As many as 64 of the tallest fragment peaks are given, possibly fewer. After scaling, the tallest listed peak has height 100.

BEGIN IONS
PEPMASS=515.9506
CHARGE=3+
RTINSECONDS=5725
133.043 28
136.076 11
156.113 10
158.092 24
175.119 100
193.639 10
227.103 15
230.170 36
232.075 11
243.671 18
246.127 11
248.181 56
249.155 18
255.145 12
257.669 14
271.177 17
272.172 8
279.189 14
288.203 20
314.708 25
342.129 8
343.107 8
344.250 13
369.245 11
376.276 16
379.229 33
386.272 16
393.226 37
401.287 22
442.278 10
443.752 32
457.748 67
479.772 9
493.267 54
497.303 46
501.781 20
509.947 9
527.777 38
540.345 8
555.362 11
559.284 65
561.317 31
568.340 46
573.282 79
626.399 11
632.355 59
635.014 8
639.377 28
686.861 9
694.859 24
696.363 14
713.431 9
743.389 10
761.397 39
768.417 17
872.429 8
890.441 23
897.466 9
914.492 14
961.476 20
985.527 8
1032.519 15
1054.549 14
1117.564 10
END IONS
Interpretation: (tmt)-RQAAEEAC(cam)ILR [confident, 99%]
Mods: a TMT 6/10/11-plex tag on the N-terminus and carbamidomethylation on C8
Molecular formula: C61[13C]4H113N20[15N]O20S
Calculated mass: 1544.8296 Da
Intensity explained: 63%
Cleavages seen: 10 of 10
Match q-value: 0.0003
Precursor neutral mass: 1544.830 Da
Residues whose order the peaks leave open: none
What each peak is:
  175.119 y1
  288.203 y2
  401.287 y3
  561.317 y4
  632.355 y5
  761.397 y6
  890.441 y7
  961.476 y8
  1032.519 y9
  386.272 b1
  193.639 b1^2
  257.669 b2^2
  393.226 b5^2
  914.492 b6
  457.748 b6^2
  985.527 b7
  493.267 b7^2
  573.282 b8^2
  158.092 y1-NH3
  271.177 y2-NH3
  743.389 y6-H2O
  872.429 y7-H2O
  497.303 b2-NH3
  249.155 b2-NH3^2
  568.340 b3-NH3
  639.377 b4-NH3
  768.417 b5-NH3
  897.466 b6-NH3
  509.947 parent-H2O^3
  232.075 int. AC(cam)
  133.043 C(cam) immonium
  230.170 intact tag

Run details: Sample from Homo sapiens. Experimental condition: material: lung tissue; clinical group: never-smoker lung adenocarcinoma without EGFR or ALK alteration; extract: tryptic peptides, high-pH reversed-phase fraction, global proteome; fraction: 23. The proteins were cleaved with trypsin. Which instrument and fragmentation? Q Exactive and HCD.